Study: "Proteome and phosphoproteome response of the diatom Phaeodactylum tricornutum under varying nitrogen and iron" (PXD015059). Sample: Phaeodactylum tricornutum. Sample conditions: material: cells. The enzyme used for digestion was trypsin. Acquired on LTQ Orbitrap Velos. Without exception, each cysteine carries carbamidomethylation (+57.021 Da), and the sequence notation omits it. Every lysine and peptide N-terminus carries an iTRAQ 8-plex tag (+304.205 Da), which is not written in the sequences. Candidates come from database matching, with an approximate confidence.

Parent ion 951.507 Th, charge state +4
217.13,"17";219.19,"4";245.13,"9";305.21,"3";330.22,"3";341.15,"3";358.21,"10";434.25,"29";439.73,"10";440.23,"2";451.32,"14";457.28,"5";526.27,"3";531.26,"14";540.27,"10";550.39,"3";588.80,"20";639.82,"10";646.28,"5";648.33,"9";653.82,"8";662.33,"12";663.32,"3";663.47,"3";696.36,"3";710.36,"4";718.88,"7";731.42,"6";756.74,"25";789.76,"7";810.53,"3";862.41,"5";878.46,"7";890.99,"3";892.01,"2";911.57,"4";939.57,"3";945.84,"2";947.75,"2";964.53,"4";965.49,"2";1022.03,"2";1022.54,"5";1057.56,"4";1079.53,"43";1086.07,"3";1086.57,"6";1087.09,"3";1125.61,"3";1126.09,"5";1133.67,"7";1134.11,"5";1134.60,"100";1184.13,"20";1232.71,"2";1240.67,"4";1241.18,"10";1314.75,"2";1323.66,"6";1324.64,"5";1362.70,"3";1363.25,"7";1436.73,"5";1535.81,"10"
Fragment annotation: 217.13 (PF-CO internal); 245.13 (PF internal); 305.21 (tag ion); 341.15 (PGAD internal); 358.21 (PFI internal); 434.25 (b(1)); 451.32 (y(1)); 457.28 (PFIV internal); 550.39 (y(2)); 646.28 (PSLM(ox)SN internal); 663.47 (y(3)); 731.42 (b(4)); 756.74 (y(18)(3+)); 789.76 (y(19)(3+)); 810.53 (y(4)); 878.46 (b(5)); 890.99 (y(13)(2+)); 939.57 (y(5)); 964.53 (y(14)(2+)); 965.49 (b(6)); 1022.03 (y(15)(2+)); 1022.54 (y(15)(2+)+i); 1057.56 (y(16)(2+)); 1079.53 (b(7)); 1086.07 (y(17)(2+)); 1086.57 (y(17)(2+)+i); 1125.61 (y(18)-H2O(2+)); 1126.09 (y(18)-NH3(2+)); 1133.67 (y(7)); 1134.60 (y(18)(2+)); 1184.13 (y(19)(2+)); 1232.71 (y(8)); 1240.67 (y(20)(2+)); 1241.18 (y(20)(2+)+i); 1323.66 (b(9)); 1436.73 (b(10)); 1535.81 (b(11))
Shortlist:
* EPSLM(ox)SNPFIVPGADFSLNSFVGHEFLVK (confident)
PTMs: oxidation on M5
Chemical formula: C162[13C]14H268N40[15N]2O49S
Theoretical neutral mass: 3801.9901 Da
Explained intensity: 71%
Backbone bonds with an ion: 20 of 28
Precursor neutral mass: 3801.999 Da